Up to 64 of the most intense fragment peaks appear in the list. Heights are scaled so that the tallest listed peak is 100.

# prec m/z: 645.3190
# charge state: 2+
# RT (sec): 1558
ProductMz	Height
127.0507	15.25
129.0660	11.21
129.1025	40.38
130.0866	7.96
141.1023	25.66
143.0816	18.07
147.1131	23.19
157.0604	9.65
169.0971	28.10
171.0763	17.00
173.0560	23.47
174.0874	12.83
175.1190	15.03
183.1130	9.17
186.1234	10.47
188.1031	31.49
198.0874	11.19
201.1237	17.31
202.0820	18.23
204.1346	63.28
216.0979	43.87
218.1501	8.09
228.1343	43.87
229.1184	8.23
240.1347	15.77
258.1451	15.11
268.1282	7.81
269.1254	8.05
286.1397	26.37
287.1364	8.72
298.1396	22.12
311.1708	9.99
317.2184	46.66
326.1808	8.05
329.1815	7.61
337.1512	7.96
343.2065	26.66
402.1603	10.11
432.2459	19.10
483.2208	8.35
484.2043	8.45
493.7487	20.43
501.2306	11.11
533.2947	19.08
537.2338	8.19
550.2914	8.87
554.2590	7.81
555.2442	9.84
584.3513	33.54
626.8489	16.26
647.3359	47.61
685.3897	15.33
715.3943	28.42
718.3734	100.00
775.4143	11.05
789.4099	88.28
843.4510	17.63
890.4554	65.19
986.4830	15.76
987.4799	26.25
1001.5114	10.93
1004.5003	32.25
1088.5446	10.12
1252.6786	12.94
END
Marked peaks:
y1	175.1190
y3	343.2065
y6	584.3513
y7	715.3943
y8	843.4510
y10	1001.5114
y11	1088.5446
b2	202.0820
y3-NH3	326.1808
a2	174.0874
What it could be:
- NSSSAQMGALPAR | 0.90
Chemical formula: C51H88N18O19S | Mass error: +3.1 ppm | Explained intensity: 13% | Bond coverage: 7 of 12 | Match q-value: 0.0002 | Taxon: Myxococcus xanthus | Neutral mass: 1288.623 Da | Order not fixed by the main ion series: N1-S2, S4-A5, G8-L10, P11-A12

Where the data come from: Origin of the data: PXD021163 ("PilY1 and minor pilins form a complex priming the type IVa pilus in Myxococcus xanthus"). Species: Myxococcus xanthus DK 1622. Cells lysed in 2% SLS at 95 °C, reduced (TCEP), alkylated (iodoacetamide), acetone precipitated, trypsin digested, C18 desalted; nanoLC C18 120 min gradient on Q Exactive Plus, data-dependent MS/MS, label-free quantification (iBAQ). Conditions of this sample: strain: DK1622 derivative. Digestion enzyme: trypsin.